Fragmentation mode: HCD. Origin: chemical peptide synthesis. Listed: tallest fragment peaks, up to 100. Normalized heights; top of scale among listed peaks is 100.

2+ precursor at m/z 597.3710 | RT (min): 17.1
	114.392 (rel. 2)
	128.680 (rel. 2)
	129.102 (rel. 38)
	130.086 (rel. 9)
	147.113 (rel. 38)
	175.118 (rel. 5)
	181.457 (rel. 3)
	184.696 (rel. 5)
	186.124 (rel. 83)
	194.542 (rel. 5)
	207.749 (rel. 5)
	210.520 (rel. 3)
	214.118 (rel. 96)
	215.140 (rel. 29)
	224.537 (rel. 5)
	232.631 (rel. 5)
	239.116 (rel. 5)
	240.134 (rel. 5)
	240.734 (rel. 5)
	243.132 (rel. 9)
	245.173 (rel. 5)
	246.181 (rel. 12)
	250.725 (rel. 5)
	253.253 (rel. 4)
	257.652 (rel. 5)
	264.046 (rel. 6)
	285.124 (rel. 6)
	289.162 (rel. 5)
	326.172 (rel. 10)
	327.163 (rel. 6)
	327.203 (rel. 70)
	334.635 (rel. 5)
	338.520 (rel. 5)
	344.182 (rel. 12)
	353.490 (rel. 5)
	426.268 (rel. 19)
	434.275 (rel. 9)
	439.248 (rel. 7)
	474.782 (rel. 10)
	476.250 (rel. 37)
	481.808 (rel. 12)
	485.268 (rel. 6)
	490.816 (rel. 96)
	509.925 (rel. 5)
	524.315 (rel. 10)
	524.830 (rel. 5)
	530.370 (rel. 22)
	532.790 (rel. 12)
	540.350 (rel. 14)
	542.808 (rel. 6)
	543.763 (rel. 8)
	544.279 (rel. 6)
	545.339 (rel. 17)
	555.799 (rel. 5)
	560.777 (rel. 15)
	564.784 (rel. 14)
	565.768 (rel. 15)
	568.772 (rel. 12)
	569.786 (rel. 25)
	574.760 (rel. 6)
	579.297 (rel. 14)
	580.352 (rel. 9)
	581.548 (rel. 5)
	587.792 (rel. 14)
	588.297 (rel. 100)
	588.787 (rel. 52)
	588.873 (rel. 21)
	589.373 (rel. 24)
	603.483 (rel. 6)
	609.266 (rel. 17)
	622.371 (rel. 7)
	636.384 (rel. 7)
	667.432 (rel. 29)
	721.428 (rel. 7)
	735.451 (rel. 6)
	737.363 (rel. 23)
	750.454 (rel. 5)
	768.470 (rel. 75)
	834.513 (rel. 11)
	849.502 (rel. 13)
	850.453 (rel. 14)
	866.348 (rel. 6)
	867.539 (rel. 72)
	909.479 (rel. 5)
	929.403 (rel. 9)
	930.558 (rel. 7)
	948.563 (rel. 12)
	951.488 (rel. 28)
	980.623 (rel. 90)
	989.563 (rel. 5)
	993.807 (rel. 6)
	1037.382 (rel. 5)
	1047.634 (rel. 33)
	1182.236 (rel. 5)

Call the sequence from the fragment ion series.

Neutral mass 1192.727 Da (precursor m/z 597.3710, 2+).

y series, reading in from the C-terminus, initial value water plus a proton (19.018):
y1 147.113: +128.095 = K
y2 246.181: +99.068 = V
y(n) 530.370: +284.189 = a gap that fits K + R (order open)
y(n) 667.432: +137.062 = H
y(n) 768.470: +101.038 = T
y(n) 867.539: +99.069 = V
y(n) 980.623: +113.084 = L/I
Interval from the last y ion to the full peptide (MH+): 213.11 = a gap that fits G + R, or N + V (order open)

With a proton (1.007) as the starting point, the b ladder from the N-terminus reads:
b2 214.118: +213.111 = a gap that fits G + R, or N + V (order open)
b3 327.203: +113.085 = L/I
b4 426.268: +99.065 = V
b(n) 849.502: +423.234 = a stretch that the mass alone does not identify
b(n) 948.563: +99.061 = V
b(n) 1047.634: +99.071 = V
From the final b ion to the full peptide (MH+, water subtracted): 128.09 = K

b 849.502 plus y 530.370 differs from the neutral mass plus two protons by 185.13 = a gap that fits G + K (order open)

Sequence with mass gaps: {213.111}LVTH{185.13}VVK. L stands for leucine or isoleucine, which have the same mass.

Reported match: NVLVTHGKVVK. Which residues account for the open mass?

213.111: NV, 213.111 by calculation
185.13: GK, 185.116 by calculation
The peptide's calculated mass is 1192.729 Da.

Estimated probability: 0.99
Fragment ions: 147.11 is y1 | 246.18 is y2 | 530.37 is y5 | 667.43 is y6 | 768.47 is y7 | 867.54 is y8 | 434.28 is y8++ | 980.62 is y9 | 490.82 is y9++ | 540.35 is y10++ | 214.12 is b2 | 327.20 is b3 | 426.27 is b4 | 849.50 is b8 | 948.56 is b9 | 474.78 is b9++ | 1047.63 is b10 | 524.32 is b10++ | 129.10 is y1-H2O | 130.09 is y1-NH3 | 750.45 is y7-H2O | 481.81 is y9-H2O++ | 930.56 is b9-H2O | 186.12 is a2 | 239.12 is int TH